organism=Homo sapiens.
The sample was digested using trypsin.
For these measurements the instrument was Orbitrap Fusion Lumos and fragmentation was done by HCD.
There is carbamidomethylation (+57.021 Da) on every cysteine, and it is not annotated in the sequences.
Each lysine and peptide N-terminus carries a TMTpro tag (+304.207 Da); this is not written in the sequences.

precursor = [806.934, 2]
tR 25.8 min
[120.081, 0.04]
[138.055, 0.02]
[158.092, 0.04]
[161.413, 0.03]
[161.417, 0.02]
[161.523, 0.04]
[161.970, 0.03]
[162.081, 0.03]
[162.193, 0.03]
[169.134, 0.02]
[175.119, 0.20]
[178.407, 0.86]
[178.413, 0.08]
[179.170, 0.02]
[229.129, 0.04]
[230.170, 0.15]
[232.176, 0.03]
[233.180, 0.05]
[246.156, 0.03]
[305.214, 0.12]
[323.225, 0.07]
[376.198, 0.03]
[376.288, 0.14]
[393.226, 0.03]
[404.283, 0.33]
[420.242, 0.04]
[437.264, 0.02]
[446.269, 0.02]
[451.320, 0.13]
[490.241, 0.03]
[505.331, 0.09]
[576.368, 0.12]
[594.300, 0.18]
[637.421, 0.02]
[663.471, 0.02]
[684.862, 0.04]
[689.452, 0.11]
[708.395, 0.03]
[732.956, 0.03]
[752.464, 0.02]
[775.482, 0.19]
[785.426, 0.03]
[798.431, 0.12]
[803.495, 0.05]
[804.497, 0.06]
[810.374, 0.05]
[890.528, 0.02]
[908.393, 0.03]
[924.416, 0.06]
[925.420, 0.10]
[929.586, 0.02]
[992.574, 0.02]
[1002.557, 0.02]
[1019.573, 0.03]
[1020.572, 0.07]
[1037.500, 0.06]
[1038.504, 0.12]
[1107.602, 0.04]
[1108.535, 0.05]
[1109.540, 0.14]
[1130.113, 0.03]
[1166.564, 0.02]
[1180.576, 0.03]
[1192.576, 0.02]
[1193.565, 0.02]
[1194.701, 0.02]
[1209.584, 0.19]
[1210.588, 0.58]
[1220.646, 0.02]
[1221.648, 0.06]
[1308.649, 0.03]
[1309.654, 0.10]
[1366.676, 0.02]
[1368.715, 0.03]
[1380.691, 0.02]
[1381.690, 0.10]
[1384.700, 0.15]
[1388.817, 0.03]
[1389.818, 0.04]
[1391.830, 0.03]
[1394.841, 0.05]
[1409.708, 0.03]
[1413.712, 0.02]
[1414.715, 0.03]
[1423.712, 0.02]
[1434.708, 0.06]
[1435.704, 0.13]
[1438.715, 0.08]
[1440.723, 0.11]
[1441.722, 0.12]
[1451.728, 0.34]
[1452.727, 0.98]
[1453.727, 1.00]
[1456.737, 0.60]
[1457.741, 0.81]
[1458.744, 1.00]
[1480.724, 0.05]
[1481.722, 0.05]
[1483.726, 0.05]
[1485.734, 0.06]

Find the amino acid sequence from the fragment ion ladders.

For the precursor at m/z 806.934 in charge state 2+, the neutral mass is 1611.853 Da.

Reading from the C-terminal end, the y series starts at water plus a proton (19.018):
y1 175.119: +156.101 = R
y2 246.156: +71.037 = A
y3 393.226: +147.070 = F
y5 594.300: +201.074 = a gap consistent with N + S
y7 810.374: +216.074 = a gap consistent with D + T, or E + S
y8 924.416: +114.042 = N
y9 1037.500: +113.084 = L/I
y10 1108.535: +71.035 = A
y11 1209.584: +101.049 = T
From the end of the y ladder to the whole peptide (MH+): 403.28 = V with the terminal +304.21

b ions: N-terminus first, starting mass one proton (1.007):
b1 404.283: +403.276 = V with the terminal +304.21
b2 505.331: +101.048 = T
b3 576.368: +71.037 = A
b4 689.452: +113.084 = L/I
b5 803.495: +114.043 = N
b6 890.528: +87.033 = S
b7 1019.573: +129.045 = E
b9 1220.646: +201.073 = a gap consistent with N + S
Whole peptide (MH+, less water) minus the last b ion: 374.20 = an unresolved gap

Result: VTALNSE(201.073 Da)FAR, incomplete where a mass is shown. Mass does not tell L from I, so L stands for either.

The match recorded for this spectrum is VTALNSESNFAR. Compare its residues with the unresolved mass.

201.073: SN, 201.075 by calculation
The peptide's calculated mass is 1611.854 Da.

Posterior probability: 99%
Peak assignments:
imm. F 120.081
y1-NH3+ 158.092
y1+ 175.119
y2-NH3+ 229.129
y2+ 246.156
whole tag 305.214
y3-NH3+ 376.198
a1+ 376.288
y3+ 393.226
b1+ 404.283
y4-NH3+ 490.241
b2+ 505.331
b3+ 576.368
y5+ 594.300
b4+ 689.452
b5+ 803.495
y7+ 810.374
b6+ 890.528
y8+ 924.416
b7+ 1019.573
y9+ 1037.500
y10+ 1108.535
y11+ 1209.584
b9+ 1220.646